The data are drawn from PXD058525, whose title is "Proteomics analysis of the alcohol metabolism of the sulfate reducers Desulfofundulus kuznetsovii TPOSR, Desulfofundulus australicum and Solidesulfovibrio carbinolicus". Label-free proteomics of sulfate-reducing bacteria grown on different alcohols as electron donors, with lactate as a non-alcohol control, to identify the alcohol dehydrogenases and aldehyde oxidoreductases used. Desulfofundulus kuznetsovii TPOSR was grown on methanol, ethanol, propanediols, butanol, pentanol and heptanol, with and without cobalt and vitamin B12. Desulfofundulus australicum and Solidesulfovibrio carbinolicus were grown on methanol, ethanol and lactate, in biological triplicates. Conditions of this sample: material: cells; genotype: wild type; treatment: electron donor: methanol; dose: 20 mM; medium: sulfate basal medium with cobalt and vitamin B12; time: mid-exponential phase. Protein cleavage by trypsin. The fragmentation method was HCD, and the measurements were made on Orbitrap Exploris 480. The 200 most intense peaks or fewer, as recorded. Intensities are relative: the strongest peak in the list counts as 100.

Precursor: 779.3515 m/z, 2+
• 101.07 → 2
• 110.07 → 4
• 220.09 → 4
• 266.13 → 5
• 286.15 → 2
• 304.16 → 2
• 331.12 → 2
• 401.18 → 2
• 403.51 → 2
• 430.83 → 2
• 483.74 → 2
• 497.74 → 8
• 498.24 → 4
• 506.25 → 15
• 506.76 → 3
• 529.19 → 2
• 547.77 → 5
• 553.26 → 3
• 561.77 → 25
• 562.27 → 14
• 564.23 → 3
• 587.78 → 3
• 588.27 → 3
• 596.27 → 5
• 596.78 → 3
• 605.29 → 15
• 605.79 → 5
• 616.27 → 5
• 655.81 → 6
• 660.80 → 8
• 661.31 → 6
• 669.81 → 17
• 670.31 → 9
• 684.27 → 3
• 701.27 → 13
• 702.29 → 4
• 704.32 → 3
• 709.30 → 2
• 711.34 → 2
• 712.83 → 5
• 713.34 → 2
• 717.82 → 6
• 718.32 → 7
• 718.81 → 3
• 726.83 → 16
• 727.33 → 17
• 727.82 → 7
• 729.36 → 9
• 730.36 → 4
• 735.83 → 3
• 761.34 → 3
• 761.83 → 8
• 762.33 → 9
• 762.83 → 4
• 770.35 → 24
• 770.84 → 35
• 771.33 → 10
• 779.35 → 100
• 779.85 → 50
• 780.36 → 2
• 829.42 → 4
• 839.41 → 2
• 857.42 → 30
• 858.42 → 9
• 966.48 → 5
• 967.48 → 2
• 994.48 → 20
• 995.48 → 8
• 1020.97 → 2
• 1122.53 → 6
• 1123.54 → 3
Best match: ERDSQLQHQSENS
Assignment confidence: 99%
Lower-ranked matches: -
PTMs: none
Calculated monoisotopic mass: 1556.6815 Da
Backbone bonds with an ion: 10 of 12
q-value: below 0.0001
Neutral mass: 1556.688 Da
Assignments:
- Imm-Q, 101.07
- Imm-H, 110.07
- y2+, 220.09
- QH internal, 266.13
- b2+, 286.15
- y3-H2O+, 331.12
- b3+, 401.18
- b8++, 497.74
- b8++ iso1, 498.24
- b9-NH3++, 553.26
- b9++, 561.77
- b9++ iso1, 562.27
- y5+, 564.23
- a5+, 588.27
- b10-H2O++, 596.27
- b10-H2O++ iso1, 596.78
- b10++, 605.29
- b10++ iso1, 605.79
- b5+, 616.27
- b11-H2O++, 660.80
- b11-H2O++ iso1, 661.31
- b11++, 669.81
- b11++ iso1, 670.31
- y6-NH3+, 684.27
- b6-H2O+, 711.34
- b12-H2O++, 717.82
- b12-NH3++, 718.32
- b12++, 726.83
- b12++ iso1, 727.33
- b12++ iso2, 727.82
- b6+, 729.36
- precursor-H2O++, 770.35
- precursor-NH3++, 770.84
- precursor++, 779.35
- precursor++ iso1, 779.85
- precursor++ iso2, 780.36
- a7+, 829.42
- b7-H2O+, 839.41
- b7+, 857.42
- b7+ iso1, 858.42
- a8+, 966.48
- a8+ iso1, 967.48
- b8+, 994.48
- b8+ iso1, 995.48
- b9+, 1122.53
- b9+ iso1, 1123.54